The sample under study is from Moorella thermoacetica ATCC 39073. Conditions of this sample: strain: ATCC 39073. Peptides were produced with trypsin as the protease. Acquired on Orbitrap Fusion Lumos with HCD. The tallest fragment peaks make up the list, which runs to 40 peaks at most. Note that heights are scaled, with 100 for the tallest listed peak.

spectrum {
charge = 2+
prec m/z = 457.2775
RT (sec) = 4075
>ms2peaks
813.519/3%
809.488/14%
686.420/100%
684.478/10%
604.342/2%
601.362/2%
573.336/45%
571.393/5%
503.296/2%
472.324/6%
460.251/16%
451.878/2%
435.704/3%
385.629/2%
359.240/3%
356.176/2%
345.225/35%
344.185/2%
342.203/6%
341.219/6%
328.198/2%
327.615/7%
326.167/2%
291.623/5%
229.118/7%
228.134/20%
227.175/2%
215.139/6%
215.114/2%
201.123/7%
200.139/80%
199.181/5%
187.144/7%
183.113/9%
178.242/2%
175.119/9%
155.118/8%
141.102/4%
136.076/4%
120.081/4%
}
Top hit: NIILDLGR - 0.99
Mods: none | Chemical formula: C40H72N12O12 | Mass error: +1.3 ppm | Bonds covered: 5 of 7 | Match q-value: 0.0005 | Observed mass: 912.540 Da | Order not fixed by the main ion series: N1-I2, L6-G7
Peak annotations: 175.119 y1, 345.225 y3, 460.251 y4, 573.336 y5, 686.420 y6, 228.134 b2, 341.219 b3, 215.114 y2-NH3, 328.198 y3-NH3, 200.139 a2, 199.181 internal II-CO, 227.175 internal II
Another precursor seems to contribute: VELVLLAR [z=2] - 229.118 b2, 342.203 b3, 359.240 y3, 472.324 y4, 571.393 y5, 684.478 y6, 813.519 y7